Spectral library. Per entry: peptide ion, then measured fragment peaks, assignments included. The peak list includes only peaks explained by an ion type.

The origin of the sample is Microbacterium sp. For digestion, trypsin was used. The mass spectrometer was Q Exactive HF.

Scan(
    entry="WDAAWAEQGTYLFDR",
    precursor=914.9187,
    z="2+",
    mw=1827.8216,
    mz=[136.076, 159.092, 175.119, 187.070, 201.086, 290.146, 302.114, 329.159, 373.151, 416.191, 437.217, 444.189, 515.223, 550.296, 713.359, 814.406, 871.427, 982.462, 999.493, 1128.532, 1181.551, 1199.569, 1385.653, 1456.696, 1527.724],
    intensity=[556, 10000, 4233, 320, 289, 475, 3628, 1082, 5386, 765, 1400, 1954, 319, 977, 539, 497, 3098, 934, 2976, 4431, 304, 8657, 5405, 2098, 981],
    assignment=["Y immonium", "W immonium", "y(1)", "internal-DA", "internal-AE", "y(2)", "b(2)", "internal-AAW", "b(3)", "a(4)", "y(3)", "b(4)", "internal-WAEQ", "y(4)", "y(5)", "y(6)", "y(7)", "y(8)-NH3", "y(8)", "y(9)", "y(10)-H2O", "y(10)", "y(11)", "y(12)", "y(13)"]
)
Confidence: 0.99

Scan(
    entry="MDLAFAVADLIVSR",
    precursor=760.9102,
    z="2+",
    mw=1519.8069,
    mz=[120.081, 157.133, 175.119, 185.128, 219.113, 247.074, 360.157, 587.388, 773.456, 872.522, 943.561, 1090.626, 1161.661],
    intensity=[5581, 1813, 2344, 1923, 2026, 8135, 6465, 2057, 8193, 2822, 9375, 10000, 3140],
    assignment=["F immonium", "internal-LA-CO", "y(1)", "internal-LA", "internal-AF", "b(2)", "b(3)", "y(5)", "y(7)", "y(8)", "y(9)", "y(10)", "y(11)"]
)
Confidence: 0.99